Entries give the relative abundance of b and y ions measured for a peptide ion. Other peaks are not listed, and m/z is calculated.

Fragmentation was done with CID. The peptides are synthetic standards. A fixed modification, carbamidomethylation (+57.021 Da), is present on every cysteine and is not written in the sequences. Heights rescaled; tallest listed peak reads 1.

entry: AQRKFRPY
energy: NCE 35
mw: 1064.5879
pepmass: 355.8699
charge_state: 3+
peak_list:
- [182.081, 0.084, "y(1)"]
- [200.103, 0.048, "b(2)"]
- [242.653, 0.072, "b(4)(2+)"]
- [279.134, 0.157, "y(2)"]
- [291.655, 0.072, "y(4)(2+)"]
- [316.187, 0.133, "b(5)(2+)"]
- [394.238, 0.133, "b(6)(2+)"]
- [433.753, 0.723, "y(6)(2+)"]
- [435.235, 0.229, "y(3)"]
- [442.764, 0.145, "b(7)(2+)"]
- [484.299, 0.133, "b(4)"]
- [497.783, 1.000, "y(7)(2+)"]
- [582.303, 0.337, "y(4)"]
- [710.398, 0.012, "y(5)"]

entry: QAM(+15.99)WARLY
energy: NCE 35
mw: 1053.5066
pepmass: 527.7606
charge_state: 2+
peak_list:
- [182.081, 0.420, "y(1)"]
- [200.103, 0.060, "b(2)"]
- [261.655, 0.020, "y(4)(2+)"]
- [295.165, 0.330, "y(2)"]
- [347.138, 0.080, "b(3)"]
- [380.682, 0.090, "b(6)(2+)"]
- [428.213, 0.390, "y(6)(2+)"]
- [437.224, 0.550, "b(7)(2+)"]
- [451.266, 1.000, "y(3)"]
- [463.731, 0.070, "y(7)(2+)"]
- [522.303, 0.520, "y(4)"]
- [604.255, 0.080, "b(5)"]
- [708.383, 0.580, "y(5)"]
- [760.356, 0.140, "b(6)"]
- [855.418, 0.180, "y(6)"]
- [873.440, 0.190, "b(7)"]
- [926.455, 0.050, "y(7)"]

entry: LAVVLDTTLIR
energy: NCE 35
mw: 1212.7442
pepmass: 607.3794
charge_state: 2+
peak_list:
- [175.119, 0.030, "y(1)"]
- [185.128, 0.070, "b(2)"]
- [284.197, 0.270, "b(3)"]
- [288.203, 0.170, "y(2)"]
- [383.265, 0.310, "b(4)"]
- [401.287, 0.160, "y(3)"]
- [416.250, 0.010, "y(7)(2+)"]
- [465.785, 0.010, "y(8)(2+)"]
- [496.349, 0.360, "b(5)"]
- [502.335, 0.170, "y(4)"]
- [515.319, 0.390, "y(9)(2+)"]
- [550.837, 0.040, "y(10)(2+)"]
- [712.424, 0.100, "b(7)"]
- [718.409, 0.880, "y(6)"]
- [813.472, 0.180, "b(8)"]
- [831.493, 1.000, "y(7)"]
- [926.556, 0.120, "b(9)"]
- [930.562, 0.580, "y(8)"]
- [1029.630, 0.210, "y(9)"]
- [1039.640, 0.160, "b(10)"]
- [1100.667, 0.020, "y(10)"]

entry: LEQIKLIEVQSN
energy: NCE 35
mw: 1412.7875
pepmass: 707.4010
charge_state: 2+
peak_list:
- [220.093, 0.060, "y(2)"]
- [243.134, 0.020, "b(2)"]
- [348.151, 0.230, "y(3)"]
- [371.193, 0.080, "b(3)"]
- [447.220, 0.150, "y(4)"]
- [484.277, 0.120, "b(4)"]
- [533.829, 0.040, "b(9)(2+)"]
- [576.262, 0.460, "y(5)"]
- [586.338, 0.090, "y(10)(2+)"]
- [597.858, 0.080, "b(10)(2+)"]
- [612.372, 0.060, "b(5)"]
- [641.374, 0.280, "b(11)(2+)"]
- [650.859, 0.030, "y(11)(2+)"]
- [689.346, 0.270, "y(6)"]
- [725.456, 0.130, "b(6)"]
- [802.430, 0.110, "y(7)"]
- [838.540, 1.000, "b(7)"]
- [930.525, 0.130, "y(8)"]
- [967.582, 0.510, "b(8)"]
- [1043.609, 0.050, "y(9)"]
- [1066.651, 0.740, "b(9)"]
- [1171.668, 0.030, "y(10)"]
- [1194.709, 0.300, "b(10)"]
- [1281.741, 0.020, "b(11)"]